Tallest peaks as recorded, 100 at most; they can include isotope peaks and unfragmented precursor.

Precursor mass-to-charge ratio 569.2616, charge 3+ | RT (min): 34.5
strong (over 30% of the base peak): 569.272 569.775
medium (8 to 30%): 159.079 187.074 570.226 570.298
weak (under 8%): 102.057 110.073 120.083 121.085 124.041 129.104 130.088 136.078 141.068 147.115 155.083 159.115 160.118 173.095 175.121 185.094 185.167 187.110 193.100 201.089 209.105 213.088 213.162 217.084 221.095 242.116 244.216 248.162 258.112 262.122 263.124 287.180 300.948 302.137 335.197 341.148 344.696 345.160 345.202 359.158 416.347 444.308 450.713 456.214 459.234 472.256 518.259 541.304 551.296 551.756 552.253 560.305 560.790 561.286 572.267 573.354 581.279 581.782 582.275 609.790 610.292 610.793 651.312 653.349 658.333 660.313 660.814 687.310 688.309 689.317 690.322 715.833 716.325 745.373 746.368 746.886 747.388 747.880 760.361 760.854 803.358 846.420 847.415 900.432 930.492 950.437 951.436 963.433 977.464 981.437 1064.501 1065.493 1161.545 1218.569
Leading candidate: GEAETGPSMTSWHSTK 0.99
Chemical formula: C71H108N20O27S
Mass error: +12.7 ppm
Intensity explained: 25%
Bonds covered: 14 of 15
Precursor neutral mass: 1704.763 Da
Cleavage: one end was not made by the enzyme
Identified fragments:
b(2)	187.074
a(2)	159.079
y(10)^2+	581.279
y(11)^2+	609.790
y(7)	846.420
y(12)^2+	660.313
y(1)-H2O	129.104
y(3)	335.197
y(12)^2+ 13C	660.814
b(3)	258.112
y(10)^2+ 13C	581.782
y(4)	472.256
y(11)^2+ 13C	610.292
y(6)	745.373
immonium E	102.057
y(1)	147.115
immonium H	110.073
y(8)	977.464
y(9)	1064.501
y(10)	1161.545
y(12)-H2O^2+	651.312
y(13)-H2O^2+	715.833
y(14)^2+	760.361
y(11)	1218.569
y(1)-NH3	130.088
y(11)^2+ 13C2	610.793
y(5)	658.333
y(10)-H2O^2+	572.267
y(2)	248.162
int. AETG	359.158
y(13)-NH3^2+	716.325
int. AET	302.137
int. GPS	242.116

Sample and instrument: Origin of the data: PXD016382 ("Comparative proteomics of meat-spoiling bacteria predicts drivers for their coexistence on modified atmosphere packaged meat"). Experimental condition: material: bacterial cells; medium: meat simulation medium; time: exponential growth phase. Proteins were subjected to digestion with trypsin. Instrument: Q Exactive HF-X, HCD.